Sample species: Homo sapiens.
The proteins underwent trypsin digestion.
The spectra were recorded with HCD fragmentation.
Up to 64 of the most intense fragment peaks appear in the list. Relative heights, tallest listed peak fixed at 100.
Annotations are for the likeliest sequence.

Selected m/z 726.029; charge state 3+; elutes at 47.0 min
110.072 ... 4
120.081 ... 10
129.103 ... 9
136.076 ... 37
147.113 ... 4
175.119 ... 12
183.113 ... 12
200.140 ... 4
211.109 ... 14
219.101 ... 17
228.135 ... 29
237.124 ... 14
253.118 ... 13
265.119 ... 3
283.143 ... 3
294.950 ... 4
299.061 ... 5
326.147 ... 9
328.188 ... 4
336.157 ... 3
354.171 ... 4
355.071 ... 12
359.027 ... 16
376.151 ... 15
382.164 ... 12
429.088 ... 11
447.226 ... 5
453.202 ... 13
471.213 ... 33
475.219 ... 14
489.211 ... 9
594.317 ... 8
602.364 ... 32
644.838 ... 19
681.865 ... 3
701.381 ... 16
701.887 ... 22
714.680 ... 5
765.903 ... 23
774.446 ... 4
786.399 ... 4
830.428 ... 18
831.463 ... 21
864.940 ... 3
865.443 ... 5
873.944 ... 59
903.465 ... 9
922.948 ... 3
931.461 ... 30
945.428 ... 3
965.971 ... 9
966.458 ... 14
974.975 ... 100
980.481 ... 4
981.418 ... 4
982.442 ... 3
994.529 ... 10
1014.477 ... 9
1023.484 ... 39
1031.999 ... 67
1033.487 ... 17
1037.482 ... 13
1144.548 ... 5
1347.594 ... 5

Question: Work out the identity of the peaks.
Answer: y1 = 175.119, y5 = 602.364, y7 = 903.465, y9 2+ = 594.317, y10 2+ = 644.838, y11 2+ = 701.381, y12 2+ = 765.903, y13 2+ = 830.428, y14 2+ = 873.944, y15 2+ = 931.461, y16 2+ = 974.975, y17 2+ = 1031.999, b2 = 228.135, y14-H2O 2+ = 864.940, y14-NH3 2+ = 865.443, y15-NH3 2+ = 922.948, y16-H2O 2+ = 965.971, y16-NH3 2+ = 966.458, y17-NH3 2+ = 1023.484, b2-NH3 = 211.109, a2 = 200.140, y11 2+ 13C = 701.887

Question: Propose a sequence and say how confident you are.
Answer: INSDSEELTQRWDSLVQR
Conf.: 99%
Next best: none in contention

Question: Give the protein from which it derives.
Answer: Utrophin (UTRN, P46939), residues 610 to 627.

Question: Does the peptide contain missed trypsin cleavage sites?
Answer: 1; cleavage was missed after R11.